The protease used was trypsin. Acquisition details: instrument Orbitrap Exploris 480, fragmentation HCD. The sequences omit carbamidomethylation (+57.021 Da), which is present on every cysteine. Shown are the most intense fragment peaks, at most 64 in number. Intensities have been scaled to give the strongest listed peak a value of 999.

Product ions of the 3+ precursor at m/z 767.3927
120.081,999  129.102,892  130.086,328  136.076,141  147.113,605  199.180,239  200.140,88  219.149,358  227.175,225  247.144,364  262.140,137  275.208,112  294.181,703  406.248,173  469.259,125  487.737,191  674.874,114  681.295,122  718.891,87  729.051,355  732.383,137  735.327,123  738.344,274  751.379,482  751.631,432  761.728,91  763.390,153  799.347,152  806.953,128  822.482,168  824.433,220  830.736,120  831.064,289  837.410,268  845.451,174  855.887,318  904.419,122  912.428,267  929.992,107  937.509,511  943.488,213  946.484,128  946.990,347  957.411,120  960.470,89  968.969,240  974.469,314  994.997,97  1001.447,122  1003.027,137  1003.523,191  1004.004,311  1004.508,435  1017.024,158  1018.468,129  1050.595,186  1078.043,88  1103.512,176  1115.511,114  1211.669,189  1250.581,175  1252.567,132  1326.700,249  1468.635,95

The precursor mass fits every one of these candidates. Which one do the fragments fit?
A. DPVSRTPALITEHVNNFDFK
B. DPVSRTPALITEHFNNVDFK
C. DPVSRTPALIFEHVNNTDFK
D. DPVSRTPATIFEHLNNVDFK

C

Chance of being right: 99%
Fragment matches: Imm-F 120.081, y1-H2O 129.102, y1-NH3 130.086, y1 147.113, y2 294.181, b9++ 469.259, y8++ 487.737, y19+++ 729.051, b13++ 732.383, y6 738.344, b8 824.433, y7 837.410, b9 937.509, b17++ 946.484, y8 974.469, b18++ 1004.004, b18++ iso1 1004.508, b10 1050.595, y9 1103.512, y10 1250.581, b12 1326.700